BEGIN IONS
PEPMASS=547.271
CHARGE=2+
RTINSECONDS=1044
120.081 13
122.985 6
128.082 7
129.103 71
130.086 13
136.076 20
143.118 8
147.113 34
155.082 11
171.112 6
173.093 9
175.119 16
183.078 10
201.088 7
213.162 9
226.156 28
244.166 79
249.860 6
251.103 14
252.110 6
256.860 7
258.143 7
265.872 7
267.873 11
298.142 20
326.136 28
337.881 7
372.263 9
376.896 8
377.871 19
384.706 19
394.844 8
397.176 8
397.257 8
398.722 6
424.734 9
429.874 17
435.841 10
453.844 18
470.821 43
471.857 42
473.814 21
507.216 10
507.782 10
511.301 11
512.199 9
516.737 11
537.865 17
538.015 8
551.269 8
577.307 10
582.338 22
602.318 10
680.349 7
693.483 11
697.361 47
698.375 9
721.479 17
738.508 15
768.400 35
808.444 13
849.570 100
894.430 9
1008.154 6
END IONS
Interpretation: (-17.03)-QDVADANHLK
Confidence: 0.90
Modified residues: cyclisation to pyroglutamate on the N-terminus | Formula: C46H72N14O17 | Calculated mass: 1092.5200 Da | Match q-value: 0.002
What each peak is:
129.103 → y1-H2O
130.086 → y1-NH3
147.113 → y1
298.142 → a3
326.136 → b3
384.706 → y7^2
397.176 → b4
397.257 → y3
511.301 → y4
512.199 → b5
582.338 → y5
680.349 → y6-NH3
697.361 → y6
768.400 → y7

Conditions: The protease used was trypsin. The spectra come from LTQ Orbitrap Elite, and fragmentation was by HCD.